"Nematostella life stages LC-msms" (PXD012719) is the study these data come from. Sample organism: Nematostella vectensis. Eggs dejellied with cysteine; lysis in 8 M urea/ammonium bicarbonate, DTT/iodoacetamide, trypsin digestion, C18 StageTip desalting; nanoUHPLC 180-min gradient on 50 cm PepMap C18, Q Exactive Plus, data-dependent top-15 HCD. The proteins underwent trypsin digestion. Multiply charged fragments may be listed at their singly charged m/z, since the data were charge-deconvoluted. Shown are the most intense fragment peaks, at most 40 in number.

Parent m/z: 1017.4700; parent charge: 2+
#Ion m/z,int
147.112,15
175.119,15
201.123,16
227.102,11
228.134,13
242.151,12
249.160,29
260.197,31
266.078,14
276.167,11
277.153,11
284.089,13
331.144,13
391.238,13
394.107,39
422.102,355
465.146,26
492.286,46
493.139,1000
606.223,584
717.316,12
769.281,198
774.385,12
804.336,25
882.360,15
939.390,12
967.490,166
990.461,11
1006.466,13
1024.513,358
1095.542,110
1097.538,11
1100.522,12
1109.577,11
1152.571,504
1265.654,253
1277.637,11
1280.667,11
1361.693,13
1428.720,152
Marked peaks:
y1+ 147.112
y2+ 260.197
y3+ 391.238
y4+ 492.286
y8+ 967.490
y9+ 1024.513
y10+ 1095.542
y11+ 1152.571
y12+ 1265.654
y13+ 1428.720
b3+ 422.102
b4+ 493.139
b5+ 606.223
b6+ 769.281
b8+ 939.390
a3+ 394.107
a4+ 465.146
internal LGA 242.151
internal LY-CO 249.160
internal LY 277.153
What it could be: {"C[+39.9949]DYALYLGAGPTNYTMLK": "70%"}
Measured neutral mass: 2032.925 Da